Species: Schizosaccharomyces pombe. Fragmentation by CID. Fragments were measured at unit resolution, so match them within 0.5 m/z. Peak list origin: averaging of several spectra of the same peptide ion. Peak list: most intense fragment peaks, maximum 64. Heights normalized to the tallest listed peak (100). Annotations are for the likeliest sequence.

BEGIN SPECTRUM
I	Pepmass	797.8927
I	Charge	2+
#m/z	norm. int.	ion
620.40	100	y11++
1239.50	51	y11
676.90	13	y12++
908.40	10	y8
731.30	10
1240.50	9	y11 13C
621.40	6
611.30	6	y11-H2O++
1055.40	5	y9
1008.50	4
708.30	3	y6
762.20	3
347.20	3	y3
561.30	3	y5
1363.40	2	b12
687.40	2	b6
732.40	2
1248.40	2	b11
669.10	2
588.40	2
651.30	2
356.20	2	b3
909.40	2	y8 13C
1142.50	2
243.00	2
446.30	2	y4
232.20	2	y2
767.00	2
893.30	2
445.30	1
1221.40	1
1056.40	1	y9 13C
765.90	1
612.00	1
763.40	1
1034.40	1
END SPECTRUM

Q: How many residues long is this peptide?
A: A total of 14 residues.

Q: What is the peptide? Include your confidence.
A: {"ELIPSFLSM(+15.99)DVDGR": "99%"}

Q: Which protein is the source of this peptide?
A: Aromatic amino acid aminotransferase C56E4.03 (SPAC56E4.03, O14192), residues 275 to 288.

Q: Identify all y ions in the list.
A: y2, y3, y4, y5, y6, y8, y9, y11 and y12.

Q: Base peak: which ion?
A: The peak at m/z 620.40 is the ion y11++, which here means the last 11 residues (PSFLSMDVDGR), charge 2+.